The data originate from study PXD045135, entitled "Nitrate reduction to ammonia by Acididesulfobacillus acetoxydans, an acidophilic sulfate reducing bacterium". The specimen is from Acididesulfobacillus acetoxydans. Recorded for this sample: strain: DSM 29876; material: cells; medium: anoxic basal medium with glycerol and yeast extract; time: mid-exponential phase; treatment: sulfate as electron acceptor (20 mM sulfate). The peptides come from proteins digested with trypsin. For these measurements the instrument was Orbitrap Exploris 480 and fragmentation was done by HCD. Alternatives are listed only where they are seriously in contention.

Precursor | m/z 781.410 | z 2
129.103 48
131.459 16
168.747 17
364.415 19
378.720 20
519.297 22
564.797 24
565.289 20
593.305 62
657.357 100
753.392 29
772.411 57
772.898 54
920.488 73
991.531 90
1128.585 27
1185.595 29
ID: TFKGHAGSEKSSGLR
ID confidence: 0.90
Calculated mass: 1560.8009 Da; Backbone bonds with an ion: 6 of 14; Order taken from the database: T1-F2, G7-K10, S11-R15
Ion assignments: 519.297 (y5) | 564.797 (y11^2) | 593.305 (y12^2) | 657.357 (y13^2) | 772.411 (prec-H2O^2) | 772.898 (prec-NH3^2) | 920.488 (y9) | 991.531 (y10) | 1128.585 (y11) | 1185.595 (y12)